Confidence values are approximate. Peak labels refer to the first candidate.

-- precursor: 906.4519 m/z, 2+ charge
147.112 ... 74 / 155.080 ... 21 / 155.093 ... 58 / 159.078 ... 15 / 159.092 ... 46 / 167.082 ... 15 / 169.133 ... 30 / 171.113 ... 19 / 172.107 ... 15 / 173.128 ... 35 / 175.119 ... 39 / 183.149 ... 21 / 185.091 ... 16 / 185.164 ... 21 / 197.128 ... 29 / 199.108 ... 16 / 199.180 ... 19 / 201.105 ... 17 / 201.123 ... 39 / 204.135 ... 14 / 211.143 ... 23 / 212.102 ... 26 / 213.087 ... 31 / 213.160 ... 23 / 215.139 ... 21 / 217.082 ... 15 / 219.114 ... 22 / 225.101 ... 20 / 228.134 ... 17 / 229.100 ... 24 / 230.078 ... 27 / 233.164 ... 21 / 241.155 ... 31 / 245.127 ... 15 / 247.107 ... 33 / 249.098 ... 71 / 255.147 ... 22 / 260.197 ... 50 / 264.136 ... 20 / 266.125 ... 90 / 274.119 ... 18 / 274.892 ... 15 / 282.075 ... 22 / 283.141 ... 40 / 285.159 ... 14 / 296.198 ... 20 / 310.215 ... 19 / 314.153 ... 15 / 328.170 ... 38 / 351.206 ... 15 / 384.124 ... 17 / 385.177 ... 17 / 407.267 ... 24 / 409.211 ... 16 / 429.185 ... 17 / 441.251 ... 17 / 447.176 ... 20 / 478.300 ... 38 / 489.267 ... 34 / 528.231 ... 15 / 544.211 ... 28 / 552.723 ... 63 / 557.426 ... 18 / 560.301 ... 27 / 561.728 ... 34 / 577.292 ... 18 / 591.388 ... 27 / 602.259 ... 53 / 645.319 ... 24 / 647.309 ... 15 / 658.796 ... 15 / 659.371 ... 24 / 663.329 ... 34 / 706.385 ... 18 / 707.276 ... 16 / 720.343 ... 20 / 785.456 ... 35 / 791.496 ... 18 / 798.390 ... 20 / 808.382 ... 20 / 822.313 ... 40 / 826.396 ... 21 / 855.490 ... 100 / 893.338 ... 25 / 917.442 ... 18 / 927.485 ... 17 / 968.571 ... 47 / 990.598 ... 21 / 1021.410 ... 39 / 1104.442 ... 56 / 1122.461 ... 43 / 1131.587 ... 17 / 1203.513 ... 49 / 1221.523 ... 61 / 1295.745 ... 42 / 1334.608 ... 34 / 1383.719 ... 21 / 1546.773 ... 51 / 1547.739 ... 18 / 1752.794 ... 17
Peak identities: 147.11 is y1, 249.10 is b2-NH3, 260.20 is y2, 266.13 is b2, 407.27 is y3, 429.19 is b3, 447.18 is b7++, 478.30 is y4, 544.21 is b4, 552.72 is b9-H2O++, 561.73 is b9++, 591.39 is y5, 602.26 is b10-H2O++, 658.80 is b11-H2O++, 707.28 is b5, 791.50 is y7, 822.31 is b6, 893.34 is b7, 990.60 is y9, 1021.41 is b8, 1104.44 is b9-H2O, 1122.46 is b9, 1203.51 is b10-H2O, 1221.52 is b10, 1334.61 is b11, 1383.72 is y12, 1546.77 is y13
First choice: HQYDYDAQTVIAFLK
How sure: 99%
Modifications: none
Formula: C84H122N20O25
Precursor error: +0.1 ppm
Share of listed intensity explained: 38%
Backbone bonds with an ion: 13 of 14
Observed mass: 1810.889 Da
Order taken from the database: H1-Q2

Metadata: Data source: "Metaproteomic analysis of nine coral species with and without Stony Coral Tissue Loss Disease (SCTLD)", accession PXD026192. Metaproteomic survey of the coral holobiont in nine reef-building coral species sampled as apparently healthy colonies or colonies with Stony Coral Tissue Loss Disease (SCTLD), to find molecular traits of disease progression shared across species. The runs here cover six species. Conditions of this sample: organism: Meandrina meandrites; material: coral nubbin (tissue with skeleton). Protease: trypsin. The instrument was Orbitrap Fusion Lumos.